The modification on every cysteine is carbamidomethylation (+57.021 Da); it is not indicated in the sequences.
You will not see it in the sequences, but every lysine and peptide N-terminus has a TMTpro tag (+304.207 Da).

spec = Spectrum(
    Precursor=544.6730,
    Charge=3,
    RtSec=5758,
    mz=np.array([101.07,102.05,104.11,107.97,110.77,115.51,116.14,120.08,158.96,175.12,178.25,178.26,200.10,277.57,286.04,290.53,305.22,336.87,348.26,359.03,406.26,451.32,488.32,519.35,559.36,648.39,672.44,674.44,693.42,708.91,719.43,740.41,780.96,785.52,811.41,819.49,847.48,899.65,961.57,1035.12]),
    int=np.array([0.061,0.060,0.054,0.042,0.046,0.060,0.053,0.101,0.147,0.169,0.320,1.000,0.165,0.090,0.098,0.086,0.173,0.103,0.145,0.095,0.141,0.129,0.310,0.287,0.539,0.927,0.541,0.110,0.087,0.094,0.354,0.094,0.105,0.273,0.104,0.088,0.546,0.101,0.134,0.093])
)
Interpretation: TLEAQIIALTVR, probability 0.99
Calculated mass: 1630.9942 Da
Mass error: +1.8 ppm
Intensity explained: 57%
Cleavages seen: 9 of 11
Protein: Small ribosomal subunit protein uS15m (Mrps15, Q9DC71)
Precursor neutral mass: 1630.997 Da
Order not fixed by the main ion series: L9-V11
Assigned peaks: 648.39 = b3; 847.48 = b5; 672.44 = y6; 559.36 = y5; 719.43 = b4; 488.32 = y4; 519.35 = b2; 785.52 = y7; 305.22 = whole tag; 175.12 = y1; 200.10 = int(AQ); 406.26 = b1; 819.49 = a5; 101.07 = imm(Q); 102.05 = imm(E)

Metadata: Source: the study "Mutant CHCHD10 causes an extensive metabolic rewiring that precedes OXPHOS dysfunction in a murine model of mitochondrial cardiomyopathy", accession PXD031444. This one is from Mus musculus. The proteins had been digested by trypsin. These are HCD spectra acquired on Orbitrap Fusion Lumos.